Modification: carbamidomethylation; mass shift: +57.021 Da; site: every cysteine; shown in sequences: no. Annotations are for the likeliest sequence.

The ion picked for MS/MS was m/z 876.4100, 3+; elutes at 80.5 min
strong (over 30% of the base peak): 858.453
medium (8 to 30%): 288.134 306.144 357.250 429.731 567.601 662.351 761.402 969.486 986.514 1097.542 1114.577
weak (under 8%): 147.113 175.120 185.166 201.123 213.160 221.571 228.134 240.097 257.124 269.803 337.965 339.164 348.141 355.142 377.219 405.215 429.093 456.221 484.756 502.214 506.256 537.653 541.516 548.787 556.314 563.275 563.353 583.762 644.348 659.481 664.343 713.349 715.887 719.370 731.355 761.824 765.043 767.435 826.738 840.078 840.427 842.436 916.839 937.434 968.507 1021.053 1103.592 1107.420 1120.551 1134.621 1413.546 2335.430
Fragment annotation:
m/z 147.113: y1
m/z 357.250: y3
m/z 664.343: y5
m/z 761.402: y6
m/z 858.453: y7
m/z 429.731: y7++
m/z 986.514: y8
m/z 1114.577: y9
m/z 306.144: b3
m/z 405.215: b4
m/z 506.256: b5
m/z 662.351: b7
m/z 969.486: y8-NH3
m/z 1097.542: y9-NH3
m/z 288.134: b3-H2O
m/z 377.219: a4
m/z 201.123: internal VT
m/z 228.134: internal VQ
m/z 257.124: internal QQ
m/z 355.142: internal PPC
m/z 502.214: internal PPCF
Proposed peptide: ASFVTGVNCETSCVQQPPCFPLK isolated at M+1 (prob. 90%)
Calculated monoisotopic mass: 2625.2026 Da; Intensity explained: 68%; Cleavages seen: 11 of 22; Protein: Myeloperoxidase (MPO, P05164); Protein's organism: Homo sapiens; Neutral mass: 2626.208 Da (M+1 peak); Order not shown by the fragments: A1-F3, G6-V7, N8-V14, C19-F20, P21-L22

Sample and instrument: Taxon: Homo sapiens. Recorded for this sample: strain: NB4; material: cells; medium: RPMI-1640; method: label-free nanoLC-MS/MS, Q Exactive, Top10 HCD. Proteolysis: trypsin. The spectra were recorded with HCD fragmentation.